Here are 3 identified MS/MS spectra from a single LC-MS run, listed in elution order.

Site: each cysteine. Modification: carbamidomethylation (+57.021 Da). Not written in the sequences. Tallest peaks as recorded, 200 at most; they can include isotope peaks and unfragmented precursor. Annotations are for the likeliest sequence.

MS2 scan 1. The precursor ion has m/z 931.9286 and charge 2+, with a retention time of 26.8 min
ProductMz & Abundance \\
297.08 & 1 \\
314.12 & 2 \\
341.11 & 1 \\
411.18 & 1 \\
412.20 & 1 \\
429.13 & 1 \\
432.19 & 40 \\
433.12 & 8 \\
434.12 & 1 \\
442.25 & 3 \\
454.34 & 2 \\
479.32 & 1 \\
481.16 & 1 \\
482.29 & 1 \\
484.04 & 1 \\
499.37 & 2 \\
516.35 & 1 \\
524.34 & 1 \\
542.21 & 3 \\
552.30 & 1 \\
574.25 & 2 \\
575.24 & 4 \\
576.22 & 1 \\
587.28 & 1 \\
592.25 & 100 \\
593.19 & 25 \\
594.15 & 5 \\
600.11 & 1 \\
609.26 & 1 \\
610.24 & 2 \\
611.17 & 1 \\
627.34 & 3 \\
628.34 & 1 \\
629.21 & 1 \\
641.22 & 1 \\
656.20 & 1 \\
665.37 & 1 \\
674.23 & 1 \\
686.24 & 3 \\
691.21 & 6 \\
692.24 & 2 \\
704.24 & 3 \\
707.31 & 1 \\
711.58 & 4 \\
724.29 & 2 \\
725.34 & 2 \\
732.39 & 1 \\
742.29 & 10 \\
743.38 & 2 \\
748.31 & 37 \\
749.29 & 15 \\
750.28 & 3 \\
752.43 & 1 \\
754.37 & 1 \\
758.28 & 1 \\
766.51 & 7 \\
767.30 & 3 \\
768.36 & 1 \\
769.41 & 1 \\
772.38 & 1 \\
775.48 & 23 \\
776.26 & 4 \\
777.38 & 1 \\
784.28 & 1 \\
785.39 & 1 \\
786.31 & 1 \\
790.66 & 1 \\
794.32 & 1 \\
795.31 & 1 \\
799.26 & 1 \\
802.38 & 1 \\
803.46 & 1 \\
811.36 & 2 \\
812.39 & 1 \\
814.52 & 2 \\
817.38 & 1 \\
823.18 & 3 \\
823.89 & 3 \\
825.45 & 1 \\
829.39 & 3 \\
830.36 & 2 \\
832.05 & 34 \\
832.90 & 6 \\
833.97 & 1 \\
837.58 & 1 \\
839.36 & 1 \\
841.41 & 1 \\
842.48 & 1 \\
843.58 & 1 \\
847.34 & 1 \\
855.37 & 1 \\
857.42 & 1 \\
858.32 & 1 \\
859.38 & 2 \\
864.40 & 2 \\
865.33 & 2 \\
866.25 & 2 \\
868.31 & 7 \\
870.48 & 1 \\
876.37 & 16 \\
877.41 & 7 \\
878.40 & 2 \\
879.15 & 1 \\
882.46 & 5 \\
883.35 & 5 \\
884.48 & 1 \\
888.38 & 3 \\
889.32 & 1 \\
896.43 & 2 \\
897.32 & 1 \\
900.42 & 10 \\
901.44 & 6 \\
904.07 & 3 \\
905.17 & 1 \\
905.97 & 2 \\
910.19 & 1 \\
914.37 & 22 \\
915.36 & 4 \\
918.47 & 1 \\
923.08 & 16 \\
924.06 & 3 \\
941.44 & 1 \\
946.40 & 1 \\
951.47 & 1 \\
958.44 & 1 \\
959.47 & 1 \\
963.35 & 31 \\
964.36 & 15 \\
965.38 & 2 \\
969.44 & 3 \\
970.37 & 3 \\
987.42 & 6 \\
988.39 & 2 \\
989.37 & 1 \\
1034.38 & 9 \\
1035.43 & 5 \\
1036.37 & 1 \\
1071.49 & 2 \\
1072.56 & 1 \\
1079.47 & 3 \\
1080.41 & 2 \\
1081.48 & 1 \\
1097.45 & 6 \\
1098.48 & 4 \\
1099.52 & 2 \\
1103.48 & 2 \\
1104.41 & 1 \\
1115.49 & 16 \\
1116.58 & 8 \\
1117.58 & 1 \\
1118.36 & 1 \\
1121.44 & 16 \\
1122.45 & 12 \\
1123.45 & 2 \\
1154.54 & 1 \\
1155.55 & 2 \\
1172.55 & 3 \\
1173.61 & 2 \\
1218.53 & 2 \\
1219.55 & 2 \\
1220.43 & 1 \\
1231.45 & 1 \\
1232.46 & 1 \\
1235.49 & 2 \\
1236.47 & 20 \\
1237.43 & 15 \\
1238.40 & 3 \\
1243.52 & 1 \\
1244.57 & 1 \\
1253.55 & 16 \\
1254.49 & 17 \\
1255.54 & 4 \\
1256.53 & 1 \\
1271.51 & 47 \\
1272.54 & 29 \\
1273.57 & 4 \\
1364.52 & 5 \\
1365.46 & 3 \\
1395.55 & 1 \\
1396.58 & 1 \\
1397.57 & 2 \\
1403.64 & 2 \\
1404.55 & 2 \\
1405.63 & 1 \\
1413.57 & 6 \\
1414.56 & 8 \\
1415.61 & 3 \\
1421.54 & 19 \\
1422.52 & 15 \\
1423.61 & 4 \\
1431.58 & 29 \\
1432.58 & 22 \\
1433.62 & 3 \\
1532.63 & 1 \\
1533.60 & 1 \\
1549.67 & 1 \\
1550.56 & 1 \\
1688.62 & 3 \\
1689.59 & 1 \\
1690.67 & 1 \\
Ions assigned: 314.12 b3, 432.19 y3, 433.12 y3 isotope, 442.25 b4, 499.37 b5, 575.24 y4-17, 576.22 y4-17 isotope, 592.25 y4, 593.19 y4 isotope, 627.34 b6, 628.34 b6 isotope, 691.21 y5, 692.24 y5 isotope, 724.29 b7-18, 742.29 b7, 743.38 b7 isotope, 748.31 y6, 749.29 y6 isotope, 775.48 y14(2+), 811.36 b8-18, 812.39 b8-18 isotope, 829.39 b8, 830.36 b8 isotope, 832.05 y15(2+), 876.37 y7, 877.41 y7 isotope, 882.46 b9-18, 888.38 y16(2+), 900.42 b9, 901.44 b9 isotope, 923.08 precursor-18(2+), 963.35 y8, 964.36 y8 isotope, 969.44 b10-18, 987.42 b10, 988.39 b10 isotope, 1034.38 y9, 1035.43 y9 isotope, 1097.45 b11-18, 1115.49 b11, 1116.58 b11 isotope, 1121.44 y10, 1122.45 y10 isotope, 1172.55 b12, 1173.61 b12 isotope, 1218.53 y11-18, 1219.55 y11-18 isotope, 1236.47 y11, 1237.43 y11 isotope, 1253.55 b13-18, 1254.49 b13-17, 1255.54 b13-17 isotope, 1271.51 b13, 1272.54 b13 isotope, 1364.52 y12, 1365.46 y12 isotope, 1404.55 y13-17, 1405.63 y13-17 isotope, 1413.57 b14-18, 1414.56 b14-17, 1415.61 b14-17 isotope, 1421.54 y13, 1422.52 y13 isotope, 1431.58 b14, 1432.58 b14 isotope, 1688.62 b16, 1689.59 b16 isotope
Possible peptides:
1) SLLQGQDSASQGVCPCR (0.99)
Modified residues: only the fixed ones; Calculated monoisotopic mass: 1861.8411 Da; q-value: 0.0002

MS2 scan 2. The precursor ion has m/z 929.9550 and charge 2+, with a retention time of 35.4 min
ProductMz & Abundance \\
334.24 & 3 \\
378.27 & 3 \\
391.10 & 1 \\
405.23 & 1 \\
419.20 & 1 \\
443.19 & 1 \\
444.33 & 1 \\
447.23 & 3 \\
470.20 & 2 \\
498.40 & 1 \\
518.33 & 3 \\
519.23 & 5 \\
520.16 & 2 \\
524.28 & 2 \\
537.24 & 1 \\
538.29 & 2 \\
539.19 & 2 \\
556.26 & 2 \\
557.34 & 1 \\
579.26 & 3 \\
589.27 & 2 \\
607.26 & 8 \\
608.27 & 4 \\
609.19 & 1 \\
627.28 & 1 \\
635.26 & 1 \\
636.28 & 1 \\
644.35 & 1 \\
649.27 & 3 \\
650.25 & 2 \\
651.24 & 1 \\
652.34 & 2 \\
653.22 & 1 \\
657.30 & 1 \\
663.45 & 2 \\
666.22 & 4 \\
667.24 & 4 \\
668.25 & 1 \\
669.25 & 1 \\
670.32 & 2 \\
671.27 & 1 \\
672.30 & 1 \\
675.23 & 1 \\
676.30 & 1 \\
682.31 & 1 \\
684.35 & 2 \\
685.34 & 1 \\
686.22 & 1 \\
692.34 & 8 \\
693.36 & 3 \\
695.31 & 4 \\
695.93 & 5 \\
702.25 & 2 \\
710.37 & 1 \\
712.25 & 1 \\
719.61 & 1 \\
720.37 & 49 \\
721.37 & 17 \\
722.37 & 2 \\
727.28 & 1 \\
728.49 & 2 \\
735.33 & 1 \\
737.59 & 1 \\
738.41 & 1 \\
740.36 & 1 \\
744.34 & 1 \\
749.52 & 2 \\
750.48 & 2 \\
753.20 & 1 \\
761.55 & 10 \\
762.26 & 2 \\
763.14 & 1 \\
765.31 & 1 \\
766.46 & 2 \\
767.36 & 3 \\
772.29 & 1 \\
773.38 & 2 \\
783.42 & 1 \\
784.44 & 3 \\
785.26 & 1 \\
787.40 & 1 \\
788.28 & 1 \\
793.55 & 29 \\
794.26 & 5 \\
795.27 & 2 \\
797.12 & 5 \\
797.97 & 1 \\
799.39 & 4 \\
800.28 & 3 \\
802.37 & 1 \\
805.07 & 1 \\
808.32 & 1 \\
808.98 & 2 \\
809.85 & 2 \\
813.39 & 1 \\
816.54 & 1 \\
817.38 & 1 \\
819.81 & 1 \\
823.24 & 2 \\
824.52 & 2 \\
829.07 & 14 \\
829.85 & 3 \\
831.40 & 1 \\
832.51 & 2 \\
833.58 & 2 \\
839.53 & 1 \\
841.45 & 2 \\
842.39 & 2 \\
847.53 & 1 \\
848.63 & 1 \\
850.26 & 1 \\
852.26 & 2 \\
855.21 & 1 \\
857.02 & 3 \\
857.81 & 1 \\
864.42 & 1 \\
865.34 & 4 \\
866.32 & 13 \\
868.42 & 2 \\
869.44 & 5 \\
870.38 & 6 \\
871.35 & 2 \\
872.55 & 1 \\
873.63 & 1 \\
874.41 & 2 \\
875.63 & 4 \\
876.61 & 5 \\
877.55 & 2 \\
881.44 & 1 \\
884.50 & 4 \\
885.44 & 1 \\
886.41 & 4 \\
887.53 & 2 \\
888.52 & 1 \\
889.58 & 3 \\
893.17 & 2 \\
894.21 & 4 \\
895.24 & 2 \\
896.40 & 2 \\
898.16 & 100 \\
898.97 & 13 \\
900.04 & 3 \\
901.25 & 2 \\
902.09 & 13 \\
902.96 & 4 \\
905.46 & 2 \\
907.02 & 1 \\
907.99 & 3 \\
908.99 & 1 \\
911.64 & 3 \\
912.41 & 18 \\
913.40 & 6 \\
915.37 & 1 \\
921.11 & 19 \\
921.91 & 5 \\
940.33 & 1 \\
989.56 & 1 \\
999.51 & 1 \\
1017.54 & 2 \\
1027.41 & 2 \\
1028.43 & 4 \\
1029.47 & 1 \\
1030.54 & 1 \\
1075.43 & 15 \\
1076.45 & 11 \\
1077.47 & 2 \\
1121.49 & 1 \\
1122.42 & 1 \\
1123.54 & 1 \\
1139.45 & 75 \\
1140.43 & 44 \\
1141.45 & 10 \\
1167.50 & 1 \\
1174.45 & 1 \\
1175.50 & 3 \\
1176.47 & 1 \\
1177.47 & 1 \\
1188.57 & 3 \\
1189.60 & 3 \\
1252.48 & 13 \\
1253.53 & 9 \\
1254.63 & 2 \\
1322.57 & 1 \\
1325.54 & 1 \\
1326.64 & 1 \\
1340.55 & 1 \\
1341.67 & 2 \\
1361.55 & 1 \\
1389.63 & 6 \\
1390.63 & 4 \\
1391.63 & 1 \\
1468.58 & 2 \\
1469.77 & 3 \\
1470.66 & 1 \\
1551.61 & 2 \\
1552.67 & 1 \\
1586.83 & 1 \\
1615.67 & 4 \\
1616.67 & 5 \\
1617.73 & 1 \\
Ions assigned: 519.23 y4, 579.26 a6, 589.27 b6-18, 607.26 b6, 608.27 b6 isotope, 692.34 a7, 695.31 y11(2+), 720.37 b7, 721.37 b7 isotope, 793.55 y13(2+), 799.39 b8-18, 800.28 b8-18 isotope, 829.07 y14(2+), 912.41 b9-18 or y7-17, 921.11 precursor-18(2+), 1139.45 y9, 1140.43 y9 isotope, 1252.48 y10, 1253.53 y10 isotope, 1389.63 y11, 1390.63 y11 isotope, 1468.58 b13, 1615.67 b14, 1616.67 b14 isotope
Possible peptides:
1) AMAPVHLPLSCYQM[+15.9949]PK (0.98)
Modified residues: oxidation on M14; Calculated monoisotopic mass: 1857.8940 Da; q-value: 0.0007

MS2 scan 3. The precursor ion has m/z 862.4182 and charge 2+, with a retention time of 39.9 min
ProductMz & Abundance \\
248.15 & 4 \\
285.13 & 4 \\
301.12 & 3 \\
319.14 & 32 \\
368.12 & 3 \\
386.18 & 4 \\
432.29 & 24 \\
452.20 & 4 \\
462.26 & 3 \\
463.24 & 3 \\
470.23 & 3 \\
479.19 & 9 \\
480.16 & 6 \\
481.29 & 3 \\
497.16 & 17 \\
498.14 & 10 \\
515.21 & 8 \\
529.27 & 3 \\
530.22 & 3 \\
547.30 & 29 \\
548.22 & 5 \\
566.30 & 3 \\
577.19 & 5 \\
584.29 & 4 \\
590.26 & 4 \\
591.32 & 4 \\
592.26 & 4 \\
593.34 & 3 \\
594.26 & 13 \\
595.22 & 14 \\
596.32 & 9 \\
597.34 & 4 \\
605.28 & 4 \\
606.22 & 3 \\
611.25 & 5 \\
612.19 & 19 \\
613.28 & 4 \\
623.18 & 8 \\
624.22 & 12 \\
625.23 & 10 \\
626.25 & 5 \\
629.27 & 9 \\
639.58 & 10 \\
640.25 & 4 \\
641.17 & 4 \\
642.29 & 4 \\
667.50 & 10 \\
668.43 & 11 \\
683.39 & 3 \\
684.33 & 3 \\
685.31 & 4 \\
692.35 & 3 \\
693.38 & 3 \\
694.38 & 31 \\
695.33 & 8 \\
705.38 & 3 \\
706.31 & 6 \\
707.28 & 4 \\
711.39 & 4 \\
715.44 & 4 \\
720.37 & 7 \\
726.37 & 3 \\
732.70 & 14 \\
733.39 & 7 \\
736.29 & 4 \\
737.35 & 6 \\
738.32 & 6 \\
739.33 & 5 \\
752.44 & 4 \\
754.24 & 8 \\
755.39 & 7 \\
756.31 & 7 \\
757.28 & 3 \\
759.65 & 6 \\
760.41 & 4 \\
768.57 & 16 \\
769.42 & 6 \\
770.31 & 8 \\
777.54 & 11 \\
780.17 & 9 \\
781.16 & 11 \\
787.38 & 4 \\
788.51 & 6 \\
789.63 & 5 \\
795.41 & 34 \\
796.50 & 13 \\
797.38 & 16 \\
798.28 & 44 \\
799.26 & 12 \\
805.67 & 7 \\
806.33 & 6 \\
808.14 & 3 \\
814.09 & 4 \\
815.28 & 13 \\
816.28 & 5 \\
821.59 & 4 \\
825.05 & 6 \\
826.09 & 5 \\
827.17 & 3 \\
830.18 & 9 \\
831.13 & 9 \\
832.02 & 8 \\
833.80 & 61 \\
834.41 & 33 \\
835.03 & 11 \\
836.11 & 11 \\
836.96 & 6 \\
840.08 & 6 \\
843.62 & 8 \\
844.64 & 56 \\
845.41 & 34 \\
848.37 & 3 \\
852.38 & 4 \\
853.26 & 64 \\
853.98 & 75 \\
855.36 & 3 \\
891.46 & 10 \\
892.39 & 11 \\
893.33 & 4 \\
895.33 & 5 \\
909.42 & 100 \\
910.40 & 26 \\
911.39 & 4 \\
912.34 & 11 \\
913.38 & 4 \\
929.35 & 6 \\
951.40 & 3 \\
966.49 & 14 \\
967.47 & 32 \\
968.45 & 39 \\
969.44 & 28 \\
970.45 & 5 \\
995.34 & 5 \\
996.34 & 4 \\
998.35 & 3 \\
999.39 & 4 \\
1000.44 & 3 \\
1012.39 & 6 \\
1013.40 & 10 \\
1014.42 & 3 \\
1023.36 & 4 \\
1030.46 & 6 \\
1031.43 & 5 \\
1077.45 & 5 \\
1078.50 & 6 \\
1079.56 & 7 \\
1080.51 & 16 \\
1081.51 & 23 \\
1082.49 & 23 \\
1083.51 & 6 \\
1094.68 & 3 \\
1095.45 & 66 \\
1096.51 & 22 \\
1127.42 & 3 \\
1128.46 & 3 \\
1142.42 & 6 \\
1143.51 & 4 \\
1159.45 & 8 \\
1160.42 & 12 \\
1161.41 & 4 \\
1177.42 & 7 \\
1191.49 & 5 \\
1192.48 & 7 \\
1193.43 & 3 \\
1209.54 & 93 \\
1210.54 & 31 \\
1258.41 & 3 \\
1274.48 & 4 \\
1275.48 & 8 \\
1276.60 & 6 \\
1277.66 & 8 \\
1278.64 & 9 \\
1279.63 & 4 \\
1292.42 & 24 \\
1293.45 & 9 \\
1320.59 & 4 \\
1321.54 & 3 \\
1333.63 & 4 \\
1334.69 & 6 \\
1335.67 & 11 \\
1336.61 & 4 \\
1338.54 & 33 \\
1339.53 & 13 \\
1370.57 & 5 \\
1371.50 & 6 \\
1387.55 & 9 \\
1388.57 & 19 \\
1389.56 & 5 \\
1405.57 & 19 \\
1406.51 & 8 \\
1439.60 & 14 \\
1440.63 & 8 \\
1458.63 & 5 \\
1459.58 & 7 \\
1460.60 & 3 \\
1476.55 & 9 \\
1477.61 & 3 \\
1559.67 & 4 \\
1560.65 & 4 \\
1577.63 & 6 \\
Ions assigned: 248.15 y2, 285.13 b3, 301.12 y3-18, 319.14 y3, 368.12 b4-18, 386.18 b4, 432.29 y4, 497.16 b5-18, 515.21 b5, 529.27 y5-18, 547.30 y5, 611.25 b6-18, 612.19 b6-17, 613.28 b6-17 isotope, 629.27 b6, 694.38 y6, 695.33 y6 isotope, 777.54 y13(2+), 795.41 y7, 796.50 y7 isotope, 798.28 b7-17, 799.26 b7-17 isotope, 815.28 b7, 816.28 b7 isotope, 853.26 precursor-18(2+), 891.46 y8-18, 892.39 y8-17, 893.33 y8-17 isotope, 909.42 y8, 910.40 y8 isotope, 912.34 b8-17, 913.38 b8-17 isotope, 929.35 b8, 1012.39 b9-18, 1013.40 b9-17, 1014.42 b9-17 isotope, 1030.46 b9, 1031.43 b9 isotope, 1077.45 y9-18, 1078.50 y9-17, 1095.45 y9, 1096.51 y9 isotope, 1159.45 b10-18, 1160.42 b10-17, 1161.41 b10-17 isotope, 1177.42 b10, 1191.49 y10-18, 1192.48 y10-17, 1193.43 y10-17 isotope, 1209.54 y10, 1210.54 y10 isotope, 1274.48 b11-18, 1275.48 b11-17, 1276.60 b11-17 isotope, 1292.42 b11, 1293.45 b11 isotope, 1320.59 y11-18, 1338.54 y11, 1339.53 y11 isotope, 1387.55 b12-18, 1388.57 b12-17, 1389.56 b12-17 isotope, 1405.57 b12, 1406.51 b12 isotope, 1439.60 y12, 1440.63 y12 isotope, 1458.63 b13-18, 1459.58 b13-17, 1460.60 b13-17 isotope, 1476.55 b13, 1477.61 b13 isotope, 1559.67 b14-18, 1577.63 b14
Possible peptides:
1) LGNTENWNTFDIATK (0.99)
Modified residues: none; Calculated monoisotopic mass: 1722.8213 Da; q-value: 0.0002

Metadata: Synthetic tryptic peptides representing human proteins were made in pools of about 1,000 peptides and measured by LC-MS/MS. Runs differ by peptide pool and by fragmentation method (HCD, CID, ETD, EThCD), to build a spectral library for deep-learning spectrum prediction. The sample: run type: standard; material: synthetic tryptic peptide pool. Measured on Orbitrap Fusion ETD (CID). Low-resolution MS/MS; allow 0.5 m/z on fragment masses. No biological sample was used; the peptides were synthesised.